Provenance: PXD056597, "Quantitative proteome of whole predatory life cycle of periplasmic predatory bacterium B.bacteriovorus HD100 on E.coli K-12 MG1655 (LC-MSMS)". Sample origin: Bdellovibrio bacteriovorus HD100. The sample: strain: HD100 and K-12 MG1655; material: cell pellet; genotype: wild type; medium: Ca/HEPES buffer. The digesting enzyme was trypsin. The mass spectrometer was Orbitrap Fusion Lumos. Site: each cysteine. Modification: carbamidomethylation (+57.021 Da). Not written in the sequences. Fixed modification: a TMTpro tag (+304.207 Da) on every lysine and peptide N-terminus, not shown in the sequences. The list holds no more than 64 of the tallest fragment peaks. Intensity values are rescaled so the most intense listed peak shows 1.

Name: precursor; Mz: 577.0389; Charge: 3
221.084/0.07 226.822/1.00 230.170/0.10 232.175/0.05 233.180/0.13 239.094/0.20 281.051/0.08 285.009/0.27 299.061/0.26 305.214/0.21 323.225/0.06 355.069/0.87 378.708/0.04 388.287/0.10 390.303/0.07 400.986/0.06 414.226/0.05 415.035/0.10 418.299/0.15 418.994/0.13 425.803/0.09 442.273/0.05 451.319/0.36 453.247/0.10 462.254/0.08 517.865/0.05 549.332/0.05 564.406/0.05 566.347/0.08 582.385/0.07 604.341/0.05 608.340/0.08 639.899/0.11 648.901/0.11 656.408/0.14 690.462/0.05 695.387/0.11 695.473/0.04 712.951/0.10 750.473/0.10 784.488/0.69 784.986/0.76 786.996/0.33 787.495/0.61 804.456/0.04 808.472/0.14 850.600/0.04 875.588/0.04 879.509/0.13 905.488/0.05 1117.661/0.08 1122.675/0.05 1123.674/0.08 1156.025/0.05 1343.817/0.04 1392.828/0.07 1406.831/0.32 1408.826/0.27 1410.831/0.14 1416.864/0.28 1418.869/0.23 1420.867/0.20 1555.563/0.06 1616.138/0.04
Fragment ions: 451.319: y1; 305.214: tag ion; 418.299: b1; 808.472: y4; 656.408: y6++; 879.509: y5; 695.387: y3; 639.899: b6++; 425.803: b2++; 566.347: y2; 582.385: b5++; 390.303: a1; 517.865: b4++; 850.600: b2
Top hit: LKALEDK
ID confidence: probable, 90%
Share of listed intensity explained: 16%
Cleavages seen: 6 of 6
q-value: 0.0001
Organism: Bdellovibrio bacteriovorus
Precursor neutral mass: 1728.095 Da
Stretches of unproven order: none